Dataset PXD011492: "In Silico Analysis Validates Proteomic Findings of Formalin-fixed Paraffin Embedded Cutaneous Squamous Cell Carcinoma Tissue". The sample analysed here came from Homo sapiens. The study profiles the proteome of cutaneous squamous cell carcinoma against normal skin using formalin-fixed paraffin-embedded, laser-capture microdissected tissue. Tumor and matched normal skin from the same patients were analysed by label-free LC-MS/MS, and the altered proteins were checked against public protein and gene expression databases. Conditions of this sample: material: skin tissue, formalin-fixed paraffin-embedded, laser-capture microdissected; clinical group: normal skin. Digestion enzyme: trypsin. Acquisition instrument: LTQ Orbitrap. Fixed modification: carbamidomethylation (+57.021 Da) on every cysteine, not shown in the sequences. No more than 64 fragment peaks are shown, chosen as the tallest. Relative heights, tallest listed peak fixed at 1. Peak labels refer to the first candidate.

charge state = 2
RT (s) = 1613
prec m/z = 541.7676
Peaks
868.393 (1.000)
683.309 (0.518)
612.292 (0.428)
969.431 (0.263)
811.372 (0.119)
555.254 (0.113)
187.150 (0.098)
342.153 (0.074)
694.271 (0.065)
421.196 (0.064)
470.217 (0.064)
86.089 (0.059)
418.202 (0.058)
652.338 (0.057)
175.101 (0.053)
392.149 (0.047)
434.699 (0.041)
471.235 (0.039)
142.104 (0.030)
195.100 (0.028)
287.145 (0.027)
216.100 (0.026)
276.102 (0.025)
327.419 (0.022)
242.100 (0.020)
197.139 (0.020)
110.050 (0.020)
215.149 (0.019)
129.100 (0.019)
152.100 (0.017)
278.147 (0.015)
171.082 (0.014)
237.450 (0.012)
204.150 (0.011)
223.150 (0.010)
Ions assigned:
* 418.20 = y3
* 555.25 = y4
* 612.29 = y5
* 683.31 = y6
* 342.15 = y6²⁺
* 811.37 = y8
* 868.39 = y9
* 434.70 = y9²⁺
* 969.43 = y10
* 471.24 = b6
* 187.15 = a2
Likeliest peptide: LTGGAAGHQDR, firm
Modified residues: none
Elemental formula: C43H71N17O16
Share of listed intensity explained: 79%
Backbone bonds with an ion: 7 of 10
Source protein: Ly6/PLAUR domain-containing protein 3 (LYPD3, O95274)
Residues: 296-306
Taxon: Homo sapiens
Measured neutral mass: 1081.521 Da